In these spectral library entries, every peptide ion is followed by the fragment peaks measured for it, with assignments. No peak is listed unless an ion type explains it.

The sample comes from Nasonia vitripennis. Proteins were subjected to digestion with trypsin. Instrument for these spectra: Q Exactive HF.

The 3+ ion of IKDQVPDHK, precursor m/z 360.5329
1) (84.04,7) = immonium Q-17
2) (84.08,48) = immonium K-17
3) (86.10,100) = immonium L/I
4) (88.04,7) = immonium D
5) (110.07,34) = immonium H
6) (129.10,79) = y1-18
7) (130.09,12) = y1-17
8) (147.11,22) = y1
9) (242.19,5) = b2
10) (248.63,7) = y4^2+
11) (266.16,12) = y2-18
12) (284.17,27) = y2
13) (350.14,10) = int. PDH
14) (478.24,7) = y4-18
15) (485.27,7) = b4
16) (496.25,29) = y4
Probability: 99%